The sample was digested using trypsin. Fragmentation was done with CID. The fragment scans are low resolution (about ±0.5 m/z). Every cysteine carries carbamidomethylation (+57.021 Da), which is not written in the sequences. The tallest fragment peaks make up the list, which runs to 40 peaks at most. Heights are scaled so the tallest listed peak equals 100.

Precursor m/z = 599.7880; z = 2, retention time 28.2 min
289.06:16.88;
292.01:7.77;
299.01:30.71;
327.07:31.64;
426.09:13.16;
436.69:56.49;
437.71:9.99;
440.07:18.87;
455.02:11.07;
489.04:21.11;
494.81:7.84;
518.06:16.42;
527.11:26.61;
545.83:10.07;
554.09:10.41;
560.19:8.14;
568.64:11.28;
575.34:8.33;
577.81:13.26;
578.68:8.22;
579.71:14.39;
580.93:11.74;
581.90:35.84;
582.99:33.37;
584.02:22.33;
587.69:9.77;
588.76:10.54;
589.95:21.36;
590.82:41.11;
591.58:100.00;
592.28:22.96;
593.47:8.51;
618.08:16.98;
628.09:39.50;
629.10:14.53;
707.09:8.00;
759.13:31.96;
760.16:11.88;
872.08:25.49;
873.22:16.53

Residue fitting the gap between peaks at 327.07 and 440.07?
That is a gap of 113.00, so it matches leucine or isoleucine (L/I) (residue mass 113.08).

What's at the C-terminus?
Arginine (R)

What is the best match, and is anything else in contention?
YYLMTTHGGR
Estimated probability: 0.99

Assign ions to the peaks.
289.06: y3
299.01: a2
327.07: b2
426.09: y4
436.69: y8++
440.07: b3
527.11: y5
590.82: prec-H2O++
628.09: y6
629.10: y6 isotope
759.13: y7
760.16: y7 isotope

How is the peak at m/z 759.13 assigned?
m/z 759.13, ion y7, the last 7 residues (MTTHGGR), charge 1+.